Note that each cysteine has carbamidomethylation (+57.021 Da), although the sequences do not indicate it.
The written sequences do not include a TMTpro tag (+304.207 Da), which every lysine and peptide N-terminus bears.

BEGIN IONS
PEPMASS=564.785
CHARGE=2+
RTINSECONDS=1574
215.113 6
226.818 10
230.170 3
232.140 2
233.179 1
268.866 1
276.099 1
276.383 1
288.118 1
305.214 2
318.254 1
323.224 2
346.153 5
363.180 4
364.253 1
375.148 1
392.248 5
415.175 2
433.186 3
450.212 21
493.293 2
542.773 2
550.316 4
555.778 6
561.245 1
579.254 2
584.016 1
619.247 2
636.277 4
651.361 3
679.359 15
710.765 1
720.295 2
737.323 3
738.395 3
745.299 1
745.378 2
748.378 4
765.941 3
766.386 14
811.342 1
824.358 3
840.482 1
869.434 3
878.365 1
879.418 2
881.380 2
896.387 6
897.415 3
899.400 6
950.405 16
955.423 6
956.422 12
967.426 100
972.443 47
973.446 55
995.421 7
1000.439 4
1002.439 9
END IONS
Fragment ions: y2 = 232.140; y3 = 363.180; y4 = 450.212; y5 = 579.254; y6 = 636.277; y7 = 737.323; b1 = 392.248; b2 = 493.293; b3 = 550.316; b4 = 679.359; b5 = 766.386; y2-NH3 = 215.113; y3-NH3 = 346.153; y4-NH3 = 433.186; y5-H2O = 561.245; y6-NH3 = 619.247; y7-NH3 = 720.295; b5-H2O = 748.378; b6-H2O = 879.418; a1 = 364.253; a4 = 651.361; a5 = 738.395; p-H2O^2+ = 555.778; int(SMG) = 276.099; int(TGE) = 288.118; int(TGES) = 375.148; whole tag = 305.214
Top hit: STGESMGR, probability 99%
PTMs: only the fixed ones
Calculated mass: 1127.5566 Da
Matched intensity: 27%
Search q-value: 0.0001
Taxon: Bdellovibrio bacteriovorus
Observed mass: 1127.555 Da
Residues the ladder does not order: G7-R8

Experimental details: The sample comes from Bdellovibrio bacteriovorus HD100. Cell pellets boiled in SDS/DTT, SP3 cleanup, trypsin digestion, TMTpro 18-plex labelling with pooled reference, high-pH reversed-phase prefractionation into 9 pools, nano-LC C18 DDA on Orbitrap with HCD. Sample conditions: strain: HD100 and K-12 MG1655; material: cell pellet; genotype: wild type; medium: Ca/HEPES buffer. Proteolytic enzyme: trypsin. MS instrument: Orbitrap Fusion Lumos.